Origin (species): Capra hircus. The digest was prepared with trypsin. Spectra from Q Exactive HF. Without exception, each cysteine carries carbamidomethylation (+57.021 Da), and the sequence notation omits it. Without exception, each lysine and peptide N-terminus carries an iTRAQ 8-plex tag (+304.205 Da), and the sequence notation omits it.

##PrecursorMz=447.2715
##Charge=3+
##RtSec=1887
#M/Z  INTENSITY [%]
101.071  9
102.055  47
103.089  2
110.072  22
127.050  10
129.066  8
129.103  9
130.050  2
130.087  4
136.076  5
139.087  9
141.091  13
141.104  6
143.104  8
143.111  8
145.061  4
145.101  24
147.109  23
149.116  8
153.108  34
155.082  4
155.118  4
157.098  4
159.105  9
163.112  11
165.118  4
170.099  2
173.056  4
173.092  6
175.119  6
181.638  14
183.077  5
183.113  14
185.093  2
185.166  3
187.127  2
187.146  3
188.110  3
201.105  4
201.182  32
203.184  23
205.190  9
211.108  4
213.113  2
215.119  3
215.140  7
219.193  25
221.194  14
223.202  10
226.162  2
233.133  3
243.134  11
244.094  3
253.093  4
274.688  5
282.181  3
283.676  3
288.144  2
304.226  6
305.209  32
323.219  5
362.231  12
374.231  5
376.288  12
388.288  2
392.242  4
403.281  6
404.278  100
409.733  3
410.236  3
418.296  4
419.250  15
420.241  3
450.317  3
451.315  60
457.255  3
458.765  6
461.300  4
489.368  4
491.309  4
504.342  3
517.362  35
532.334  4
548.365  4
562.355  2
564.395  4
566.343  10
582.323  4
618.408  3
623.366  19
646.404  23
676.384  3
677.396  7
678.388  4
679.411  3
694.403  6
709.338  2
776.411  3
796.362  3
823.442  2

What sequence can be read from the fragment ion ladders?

Charge 3+ and m/z 447.2715 put the neutral mass of the precursor at 1338.793 Da.

y ions, from the C-terminus, starting at water plus a proton (19.018):
y1 451.315: +432.297 = K(+304.21)
y2 566.343: +115.028 = D
y3 623.366: +57.023 = G
y4 694.403: +71.037 = A
y5 823.442: +129.039 = E
From the last y ion to the whole peptide (MH+): 516.36 = a gap that fits L/I + V, after taking off the terminal +304.21 (order open)

b ladder, read from the N-terminal end, beginning with a proton (1.007):
b1 404.278: +403.271 = V with the terminal +304.21
b2 517.362: +113.084 = L/I
b3 646.404: +129.042 = E

Answer: the peptide is VLEAGDK, with calculated mass 1338.797 Da. Telling L from I takes more than these masses.

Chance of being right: 98%
Peak identities: 404.28 b_1+, 451.32 y_1+, 102.06 imm. E, 517.36 b_2+, 305.21 tag ion, 646.40 b_3+, 623.37 y_3+, 376.29 a_1+, 566.34 y_2+, 694.40 y_4+, 489.37 a_2+, 618.41 a_3+, 283.68 y_2++, 676.38 y_4-H2O+, 244.09 internal AGD, 226.16 y_1++, 823.44 y_5+